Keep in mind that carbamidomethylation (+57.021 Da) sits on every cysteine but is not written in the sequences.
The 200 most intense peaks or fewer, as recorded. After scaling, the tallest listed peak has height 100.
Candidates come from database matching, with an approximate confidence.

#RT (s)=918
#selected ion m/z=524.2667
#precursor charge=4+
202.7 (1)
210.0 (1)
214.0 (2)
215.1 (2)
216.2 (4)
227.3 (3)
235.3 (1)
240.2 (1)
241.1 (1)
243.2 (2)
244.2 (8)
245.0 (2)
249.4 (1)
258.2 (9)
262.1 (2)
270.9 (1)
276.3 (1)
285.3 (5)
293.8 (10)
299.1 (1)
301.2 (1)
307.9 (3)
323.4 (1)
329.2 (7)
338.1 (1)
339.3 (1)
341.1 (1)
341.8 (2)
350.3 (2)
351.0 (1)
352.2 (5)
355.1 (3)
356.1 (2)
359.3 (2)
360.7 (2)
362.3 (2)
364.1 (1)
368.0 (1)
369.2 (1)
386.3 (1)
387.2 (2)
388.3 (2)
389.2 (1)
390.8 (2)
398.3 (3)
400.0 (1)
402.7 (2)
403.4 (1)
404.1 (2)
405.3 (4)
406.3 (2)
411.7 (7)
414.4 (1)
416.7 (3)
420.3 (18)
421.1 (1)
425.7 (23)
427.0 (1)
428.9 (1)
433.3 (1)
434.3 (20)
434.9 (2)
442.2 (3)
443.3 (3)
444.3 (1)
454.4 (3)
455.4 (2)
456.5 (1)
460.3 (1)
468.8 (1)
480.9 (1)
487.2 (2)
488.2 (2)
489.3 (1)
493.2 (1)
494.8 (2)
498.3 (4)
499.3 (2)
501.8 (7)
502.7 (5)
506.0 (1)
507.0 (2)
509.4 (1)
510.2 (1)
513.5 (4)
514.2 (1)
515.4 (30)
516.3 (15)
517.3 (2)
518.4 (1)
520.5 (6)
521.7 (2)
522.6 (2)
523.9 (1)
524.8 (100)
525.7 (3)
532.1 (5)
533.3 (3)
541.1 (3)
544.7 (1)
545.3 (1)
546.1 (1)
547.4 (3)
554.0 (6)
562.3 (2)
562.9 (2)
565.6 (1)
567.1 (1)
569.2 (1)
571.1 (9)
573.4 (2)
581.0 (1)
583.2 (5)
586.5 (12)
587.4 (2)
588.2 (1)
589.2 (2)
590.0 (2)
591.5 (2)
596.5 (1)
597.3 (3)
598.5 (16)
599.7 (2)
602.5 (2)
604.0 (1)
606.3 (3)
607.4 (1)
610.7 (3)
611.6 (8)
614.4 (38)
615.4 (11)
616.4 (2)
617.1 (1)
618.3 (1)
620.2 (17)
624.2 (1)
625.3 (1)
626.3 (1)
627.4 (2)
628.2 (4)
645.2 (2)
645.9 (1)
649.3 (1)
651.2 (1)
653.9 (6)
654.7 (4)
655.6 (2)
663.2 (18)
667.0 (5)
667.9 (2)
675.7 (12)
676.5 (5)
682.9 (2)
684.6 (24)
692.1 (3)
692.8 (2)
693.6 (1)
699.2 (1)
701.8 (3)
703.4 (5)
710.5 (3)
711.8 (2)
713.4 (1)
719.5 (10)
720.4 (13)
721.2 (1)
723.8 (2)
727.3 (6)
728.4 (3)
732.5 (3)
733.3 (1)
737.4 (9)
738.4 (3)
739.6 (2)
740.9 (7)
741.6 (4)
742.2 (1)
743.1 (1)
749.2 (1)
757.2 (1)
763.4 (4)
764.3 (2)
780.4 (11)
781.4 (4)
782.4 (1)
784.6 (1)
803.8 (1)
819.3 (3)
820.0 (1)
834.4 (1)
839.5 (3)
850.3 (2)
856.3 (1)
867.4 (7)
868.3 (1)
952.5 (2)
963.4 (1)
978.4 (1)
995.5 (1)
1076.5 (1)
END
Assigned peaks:
405.3  y3 +SK(+43.01)K
780.4  y6 +PYD
995.5  y8 +SK
620.2  y10(2+) +DQ
684.6  y11(2+) +E
740.9  y12(2+) +L
258.2  b2 +TR
515.4  b4 +EQ
614.4  b5 +V
307.9  b5(2+)
727.3  b6 +L
763.4  y6-NH3
406.3  y3 M+1
615.4  b5 M+1
728.4  b6 M+1
764.3  y6-NH3 M+1
781.4  y6 M+1
Assignment: TREQVLEDQSKPYDSK(+43.01)K
Chance of being right: 45%
Competing matches: TREQVLEDQSK(+43.01)PYDSKK - 30%
The doubt is over which residue is modified.
Measured neutral mass: 2093.038 Da

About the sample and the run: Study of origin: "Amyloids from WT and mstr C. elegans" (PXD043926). Species: Caenorhabditis elegans. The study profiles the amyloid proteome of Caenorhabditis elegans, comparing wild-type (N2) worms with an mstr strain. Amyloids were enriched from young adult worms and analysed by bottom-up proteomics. Sample conditions: strain: N2; genotype: wild type; material: whole worms; time: young adult; extract: amyloid enrichment (water-recovered, NaCl-precipitated insoluble fraction). Digested with trypsin. Instrument and fragmentation method: Orbitrap Fusion Lumos, HCD. Fragment m/z values are accurate only to about 0.5.